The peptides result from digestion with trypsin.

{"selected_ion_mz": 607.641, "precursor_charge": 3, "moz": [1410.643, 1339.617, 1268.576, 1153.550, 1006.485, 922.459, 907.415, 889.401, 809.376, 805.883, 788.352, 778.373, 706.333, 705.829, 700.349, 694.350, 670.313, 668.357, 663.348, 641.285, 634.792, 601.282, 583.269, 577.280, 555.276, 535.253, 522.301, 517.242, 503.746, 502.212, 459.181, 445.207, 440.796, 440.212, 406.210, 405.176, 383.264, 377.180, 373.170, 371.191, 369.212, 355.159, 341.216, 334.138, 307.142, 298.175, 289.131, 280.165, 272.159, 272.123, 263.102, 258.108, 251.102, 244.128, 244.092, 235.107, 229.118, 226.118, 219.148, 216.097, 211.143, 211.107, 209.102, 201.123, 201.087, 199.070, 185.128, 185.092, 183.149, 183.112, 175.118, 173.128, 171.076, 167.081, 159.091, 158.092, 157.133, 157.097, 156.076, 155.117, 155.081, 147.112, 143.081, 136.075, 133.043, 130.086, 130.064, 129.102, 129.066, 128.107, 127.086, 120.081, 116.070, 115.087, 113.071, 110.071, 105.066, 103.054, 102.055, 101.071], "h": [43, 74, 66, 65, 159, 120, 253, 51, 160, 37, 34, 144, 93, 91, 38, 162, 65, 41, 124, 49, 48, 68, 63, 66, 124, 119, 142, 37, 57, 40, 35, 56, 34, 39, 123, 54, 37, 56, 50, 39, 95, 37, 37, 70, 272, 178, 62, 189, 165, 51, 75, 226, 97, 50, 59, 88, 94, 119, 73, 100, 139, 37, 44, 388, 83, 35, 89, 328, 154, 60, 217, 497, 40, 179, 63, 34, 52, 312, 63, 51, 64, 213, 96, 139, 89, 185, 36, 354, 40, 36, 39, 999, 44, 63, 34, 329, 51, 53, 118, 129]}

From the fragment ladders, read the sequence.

For the precursor at m/z 607.641 in charge state 3+, the neutral mass is 1819.901 Da.

y series (read from the C-terminus; start 19.018, water plus a proton):
y1 147.112: +128.094 = K
y2 307.142: +160.030 = C(+57.02)
y3 406.210: +99.068 = V
y4 535.253: +129.043 = E
y5 663.348: +128.095 = K
y6 778.373: +115.025 = D
y7 907.415: +129.042 = E
y8 1006.485: +99.070 = V
y9 1153.550: +147.065 = F
y10 1268.576: +115.026 = D
y11 1339.617: +71.041 = A
y12 1410.643: +71.026 = A
Gap from the last y ion to MH+: 410.27 = residues left unassigned

Starting from a proton (1.007), the b series reads from the N-terminus:
b2 211.143: +210.136 = a gap that could be L/I + P
b3 298.175: +87.032 = S
b? 668.357: +370.182 = residues left unassigned

Given the precursor mass, the b ion at 298.175 and the y ion at 1410.643 break bonds that are 113.10 apart: L/I

What the steps support is <210.136>SLAADFVEDKEVC(+57.02)K; they leave the rest open. L is written for L/I.

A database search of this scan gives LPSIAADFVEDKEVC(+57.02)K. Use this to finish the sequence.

Gap 210.136 -> LP (210.137)
The whole peptide comes to 1819.903 Da, against 1819.901 measured.

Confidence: confident, 99%
Peak identities:
- 102.055: imm. E
- 120.081: imm. F
- 129.102: y_1-H2O
- 130.086: y_1-NH3
- 133.043: imm. C(cam)
- 147.112: y_1
- 183.149: a_2
- 211.143: b_2
- 258.108: internal-AAD
- 272.159: internal-SIA
- 280.165: b_3-H2O
- 289.131: y_2-H2O
- 298.175: b_3
- 307.142: y_2
- 334.138: internal-ADF
- 355.159: internal-EDK-H2O
- 369.212: internal-PSIA
- 371.191: internal-IAAD
- 373.170: internal-EDK
- 405.176: internal-AADF
- 406.210: y_3
- 445.207: y_7-H2O++
- 502.212: internal-EDKE
- 503.746: y_8++
- 517.242: y_4-H2O
- 535.253: y_4
- 555.276: internal-PSIAAD
- 577.280: y_9++
- 634.792: y_10++
- 663.348: y_5
- 668.357: b_7
- 670.313: y_11++
- 705.829: y_12++
- 706.333: y_12++ isotope
- 778.373: y_6
- 805.883: y_14++
- 889.401: y_7-H2O
- 907.415: y_7
- 1006.485: y_8
- 1153.550: y_9
- 1268.576: y_10
- 1339.617: y_11
- 1410.643: y_12